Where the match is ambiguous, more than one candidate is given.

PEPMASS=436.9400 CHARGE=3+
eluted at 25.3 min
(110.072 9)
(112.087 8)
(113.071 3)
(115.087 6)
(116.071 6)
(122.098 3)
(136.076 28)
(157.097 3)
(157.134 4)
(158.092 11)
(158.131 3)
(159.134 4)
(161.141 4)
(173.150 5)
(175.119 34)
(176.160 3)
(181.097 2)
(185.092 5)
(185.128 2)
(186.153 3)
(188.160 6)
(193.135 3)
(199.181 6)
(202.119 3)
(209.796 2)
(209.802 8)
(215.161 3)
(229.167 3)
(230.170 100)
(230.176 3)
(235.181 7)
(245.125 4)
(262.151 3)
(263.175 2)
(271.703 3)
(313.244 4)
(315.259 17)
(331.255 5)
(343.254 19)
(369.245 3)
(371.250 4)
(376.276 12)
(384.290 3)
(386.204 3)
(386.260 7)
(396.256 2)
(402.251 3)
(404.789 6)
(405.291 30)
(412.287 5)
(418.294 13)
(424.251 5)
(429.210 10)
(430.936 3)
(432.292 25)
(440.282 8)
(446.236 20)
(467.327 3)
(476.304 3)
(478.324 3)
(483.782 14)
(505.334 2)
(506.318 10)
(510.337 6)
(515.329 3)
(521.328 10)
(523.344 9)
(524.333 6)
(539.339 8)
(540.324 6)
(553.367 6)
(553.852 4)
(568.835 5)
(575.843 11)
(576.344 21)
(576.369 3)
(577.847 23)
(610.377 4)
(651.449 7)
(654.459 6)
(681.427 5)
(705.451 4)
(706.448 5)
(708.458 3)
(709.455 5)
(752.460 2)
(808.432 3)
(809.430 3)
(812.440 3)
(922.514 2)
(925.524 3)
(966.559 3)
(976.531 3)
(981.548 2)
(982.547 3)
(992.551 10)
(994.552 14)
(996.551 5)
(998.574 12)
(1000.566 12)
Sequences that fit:
1. [+229.1629]-IYK[+229.1629]PSSR - fairly high
Elemental formula: C54[13C]8H103N13[15N]2O15; Precursor mass error: +1.1 ppm; Share of listed intensity explained: 41%; Cleavages seen: 5 of 6; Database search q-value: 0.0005; Protein match: U2 snRNP-associated SURP motif-containing protein (U2SURP, O15042); Residues: 157-163
Ion assignments: Imm-R-NH3 at 112.087, Imm-Y at 136.076, y1-NH3 at 158.092, y1 at 175.119, intact tag at 230.170, y2-NH3 at 245.125, y2 at 262.151, a1 at 315.259, b1 at 343.254, y5++ at 402.251, y4-NH3 at 429.210, parent-H2O+++ at 430.936, b3++ at 432.292, y4 at 446.236, a2 at 478.324, y6++ at 483.782, b2 at 506.318, b5-H2O++ at 515.329, b5++ at 524.333, y6 at 966.559

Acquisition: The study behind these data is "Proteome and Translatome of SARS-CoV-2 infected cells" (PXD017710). Sample organism: Homo sapiens. Conditions of this sample: run type: fraction series; material: cells; fraction: 7. Proteolytic enzyme: trypsin. Spectra were recorded on Q Exactive HF using HCD fragmentation.